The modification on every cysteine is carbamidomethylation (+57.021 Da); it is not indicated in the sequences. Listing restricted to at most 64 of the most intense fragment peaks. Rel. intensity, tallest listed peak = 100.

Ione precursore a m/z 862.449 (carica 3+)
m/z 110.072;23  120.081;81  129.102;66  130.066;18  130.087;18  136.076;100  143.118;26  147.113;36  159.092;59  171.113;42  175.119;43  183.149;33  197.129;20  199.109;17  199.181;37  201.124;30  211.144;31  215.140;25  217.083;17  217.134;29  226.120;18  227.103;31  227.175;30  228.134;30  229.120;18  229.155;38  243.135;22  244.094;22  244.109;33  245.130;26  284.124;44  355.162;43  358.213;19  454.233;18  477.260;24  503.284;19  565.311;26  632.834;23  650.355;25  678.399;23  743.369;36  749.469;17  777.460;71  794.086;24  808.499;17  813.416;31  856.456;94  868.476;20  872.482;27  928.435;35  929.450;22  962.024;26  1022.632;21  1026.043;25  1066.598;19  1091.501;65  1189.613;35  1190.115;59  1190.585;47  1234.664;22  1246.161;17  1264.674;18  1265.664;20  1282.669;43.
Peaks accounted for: 110.072 immonium H, 120.081 immonium F, 129.102 y1-H2O, 130.087 y1-NH3, 136.076 immonium Y, 147.113 y1, 201.124 b2, 217.134 b4-H2O²⁺, 243.135 y4-H2O²⁺, 477.260 b8²⁺, 503.284 y4, 632.834 b11-H2O²⁺, 650.355 y5, 743.369 b6, 813.416 y6, 856.456 b7, 928.435 y7, 1066.598 b9, 1091.501 y8, 1190.585 y9, 1264.674 b11-H2O, 1282.669 b11
Suggested sequence: VTLHYELPLSEIVYDYFDQLK, 99%
Molecular formula: C123H181N25O36
Calculated monoisotopic mass: 2584.3101 Da
Backbone bonds with an ion: 13 of 20
Precursor neutral mass: 2584.325 Da
Residues whose order the peaks leave open: V1-T2, L3-E6, S10-E11, D18-L20

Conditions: Digestion protease: trypsin. Tandem mass spectra were obtained on Orbitrap Exploris 480 by means of HCD fragmentation.